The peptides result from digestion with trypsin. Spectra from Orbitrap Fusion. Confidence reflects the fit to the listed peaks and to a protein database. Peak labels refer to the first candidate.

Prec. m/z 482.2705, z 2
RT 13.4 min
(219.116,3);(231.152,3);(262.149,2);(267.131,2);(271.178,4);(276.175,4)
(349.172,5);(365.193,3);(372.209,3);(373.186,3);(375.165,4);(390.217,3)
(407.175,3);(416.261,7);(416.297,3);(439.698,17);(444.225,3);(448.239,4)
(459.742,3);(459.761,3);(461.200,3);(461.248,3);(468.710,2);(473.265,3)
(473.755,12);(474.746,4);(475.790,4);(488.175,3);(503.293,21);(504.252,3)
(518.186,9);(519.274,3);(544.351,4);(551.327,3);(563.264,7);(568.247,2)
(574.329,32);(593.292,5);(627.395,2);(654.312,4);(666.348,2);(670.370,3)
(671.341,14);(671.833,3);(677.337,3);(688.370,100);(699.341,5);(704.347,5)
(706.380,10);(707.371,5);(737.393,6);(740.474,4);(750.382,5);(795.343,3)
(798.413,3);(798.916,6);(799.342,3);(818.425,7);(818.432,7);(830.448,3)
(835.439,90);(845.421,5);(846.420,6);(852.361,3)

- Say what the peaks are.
  y4+ 416.261 | y5+ 503.293 | y6+ 574.329 | y7+ 688.370 | y8+ 835.439 | b3+ 390.217 | b4+ 461.248 | y2-NH3+ 271.178 | y7-H2O+ 670.370 | y7-NH3+ 671.341 | b3-NH3+ 373.186 | b4-NH3+ 444.225 | precursor-H2O++ 473.265 | precursor-NH3++ 473.755

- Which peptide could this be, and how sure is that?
  * KFNASGAIR: 0.99

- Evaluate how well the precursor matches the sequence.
  theoretical_mz=482.2722; error=-3.4 ppm.

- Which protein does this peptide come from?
  Calcineurin-like phosphoesterase (SAMN02927916_2954, A0ABY0LV87, Flavobacterium anhuiense), residues 1004 to 1012 (shared; other genes: 2).

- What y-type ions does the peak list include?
  y4, y5, y6, y7 and y8.